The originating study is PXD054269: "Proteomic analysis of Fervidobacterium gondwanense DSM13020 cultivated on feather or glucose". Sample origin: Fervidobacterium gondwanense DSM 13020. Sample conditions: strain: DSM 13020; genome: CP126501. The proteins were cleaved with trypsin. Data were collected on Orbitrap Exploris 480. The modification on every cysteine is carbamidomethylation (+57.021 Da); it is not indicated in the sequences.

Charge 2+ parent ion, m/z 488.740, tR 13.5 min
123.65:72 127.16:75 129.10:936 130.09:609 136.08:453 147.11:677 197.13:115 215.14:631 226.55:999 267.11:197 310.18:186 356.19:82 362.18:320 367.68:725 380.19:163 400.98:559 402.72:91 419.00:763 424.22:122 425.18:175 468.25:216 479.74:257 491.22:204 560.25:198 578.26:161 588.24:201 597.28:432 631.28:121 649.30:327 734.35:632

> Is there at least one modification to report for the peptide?
No, none.

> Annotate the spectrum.
y1 +K = 147.11 | y2 +Y = 310.18 | y4 +SA = 468.25 | y5 +E = 597.28 | y6 +H = 734.35 | y6^2 = 367.68 | y7^2 +I = 424.22 | b3 +EIH = 380.19 | y1-H2O = 129.10 | y1-NH3 = 130.09 | b3-H2O = 362.18 | b4-H2O = 491.22 | b5-H2O = 578.26 | b6-H2O = 649.30 | a2 = 215.14 | precursor-H2O^2 = 479.74 | internal HE = 267.11 | internal HESA = 425.18 | imm Y = 136.08

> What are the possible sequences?
- EIHESAYK: 0.99

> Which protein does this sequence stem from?
methylmalonyl-CoA mutase (SAMN02745226_00268, A0A1M7RX91), residues 440 to 447.